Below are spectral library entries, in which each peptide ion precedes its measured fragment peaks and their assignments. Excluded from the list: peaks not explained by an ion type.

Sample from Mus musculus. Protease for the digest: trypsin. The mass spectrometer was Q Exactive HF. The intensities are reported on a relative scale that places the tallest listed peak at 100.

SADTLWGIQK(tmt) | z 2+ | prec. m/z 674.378
159.077 (37) <b(2)>
159.092 (28) <imm. W>
187.071 (3) <internal AD>
187.144 (15) <internal TL-CO>
189.087 (7) <internal DT-CO>
197.128 (4) <internal TL-H2O>
199.071 (18) <internal DT-H2O>
215.139 (6) <internal TL>
217.082 (31) <internal DT>
230.170 (100) <cleaved tag>
244.108 (12) <internal WG>
256.093 (4) <b(3)-H2O>
270.108 (12) <internal ADT-H2O>
272.176 (3) <internal LW-CO>
274.103 (24) <b(3)>
288.119 (6) <internal ADT>
300.170 (3) <internal LW>
357.140 (30) <b(4)-H2O>
357.192 (5) <internal LWG>
359.249 (3) <y(1)-NH3>
375.151 (23) <b(4)>
376.276 (83) <y(1)>
460.240 (4) <a(5)>
470.225 (5) <b(5)-H2O>
486.324 (8) <y(2)-H2O>
487.308 (23) <y(6)^2>
488.234 (3) <b(5)>
504.334 (61) <y(2)>
617.418 (17) <y(3)>
657.414 (3) <y(4)-NH3>
843.492 (3) <y(5)-NH3>
860.519 (33) <y(5)>
Conf.: secure

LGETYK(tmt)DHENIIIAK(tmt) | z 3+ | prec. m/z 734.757
136.076 (6) <imm. Y>
171.113 (11) <b(2)>
187.072 (6) <internal GE>
200.140 (7) <internal NI-CO>
225.098 (6) <internal DH-CO>
226.082 (3) <internal EN-H2O>
228.135 (7) <internal NI>
230.170 (100) <cleaved tag>
231.098 (2) <internal ET>
244.093 (7) <internal EN>
249.099 (4) <internal HE-H2O>
253.093 (8) <internal DH>
267.109 (6) <internal HE>
270.109 (5) <internal GET-H2O>
288.119 (5) <internal GET>
300.156 (5) <b(3)>
339.167 (4) <internal ENI-H2O>
341.219 (4) <internal NII>
357.178 (6) <internal ENI>
363.141 (2) <internal HEN-H2O>
376.276 (57) <y(1)>
381.152 (5) <internal HEN>
382.135 (4) <internal DHE>
447.313 (68) <y(2)>
473.291 (6) <internal K(tmt)D>
496.179 (4) <internal DHEN>
560.397 (60) <y(3)>
578.305 (4) <b(8)-H2O^2>
587.309 (13) <b(8)^2>
636.356 (8) <internal YK(tmt)D>
642.826 (2) <b(9)-H2O^2>
651.831 (15) <b(9)^2>
673.481 (42) <y(4)>
699.847 (7) <b(10)-H2O^2>
708.852 (25) <b(10)^2>
737.405 (7) <internal TYK(tmt)D>
786.566 (9) <y(5)>
900.610 (7) <y(6)>
921.527 (5) <b(6)>
1029.653 (4) <y(7)>
1036.552 (19) <b(7)>
Conf.: secure